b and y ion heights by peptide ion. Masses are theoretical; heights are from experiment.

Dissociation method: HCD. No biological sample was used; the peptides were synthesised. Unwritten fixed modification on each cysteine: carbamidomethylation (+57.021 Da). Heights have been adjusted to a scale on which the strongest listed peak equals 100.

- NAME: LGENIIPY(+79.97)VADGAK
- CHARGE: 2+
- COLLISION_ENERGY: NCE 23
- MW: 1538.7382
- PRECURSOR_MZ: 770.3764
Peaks
275.171,1 y3
300.155,2 b3
414.198,12 b4
450.697,1 y8++
507.239,1 y9++
527.282,36 b5
640.366,23 b6
685.324,1 y12++
803.333,1 y7
900.386,100 y8
1013.470,67 y9
1126.554,5 y10
1240.597,2 y11

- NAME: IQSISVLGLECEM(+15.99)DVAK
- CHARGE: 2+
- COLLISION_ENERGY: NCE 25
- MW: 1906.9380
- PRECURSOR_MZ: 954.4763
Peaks
147.113,6 y1
218.150,14 y2
242.150,40 b2
317.218,4 y3
329.182,27 b3
432.245,5 y4
442.266,9 b4
529.298,6 b5
579.281,5 y5
628.366,15 b6
640.797,2 y11++
690.331,1 y12++
708.323,5 y6
733.847,2 y13++
741.451,8 b7
790.389,2 y14++
798.472,4 b8
833.905,4 y15++
868.354,19 y7
897.934,2 y16++
911.556,3 b9
997.396,34 y8
1040.599,2 b10
1110.481,18 y9
1167.502,100 y10
1280.586,58 y11
1379.655,13 y12
1466.687,33 y13
1579.771,5 y14
1666.803,18 y15
1690.803,1 b15

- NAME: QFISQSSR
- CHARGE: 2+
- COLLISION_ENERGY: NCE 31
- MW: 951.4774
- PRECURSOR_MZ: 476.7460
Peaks
175.119,12 y1
262.151,8 y2
276.134,10 b2
282.640,1 y5++
339.182,3 y6++
349.183,29 y3
389.218,3 b3
476.250,3 b4
477.242,31 y4
564.274,100 y5
677.358,67 y6
824.426,11 y7

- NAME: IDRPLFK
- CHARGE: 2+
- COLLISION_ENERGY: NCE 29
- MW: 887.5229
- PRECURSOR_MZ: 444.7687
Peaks
147.113,86 y1
229.118,7 b2
294.181,40 y2
298.182,5 b5++
330.713,42 y5++
371.716,3 b6++
385.219,28 b3
388.227,11 y6++
482.272,6 b4
504.318,11 y4
595.356,97 b5
660.419,16 y5
742.425,100 b6
775.446,72 y6

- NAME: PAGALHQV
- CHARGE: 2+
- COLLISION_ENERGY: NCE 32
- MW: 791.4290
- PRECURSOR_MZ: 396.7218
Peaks
118.086,15 y1
169.097,61 b2
226.119,51 b3
246.145,27 y2
274.153,27 b6++
297.156,73 b4
338.182,21 b7++
383.204,100 y3
410.240,50 b5
496.288,13 y4
547.299,48 b6
567.325,4 y5
624.346,52 y6
695.383,83 y7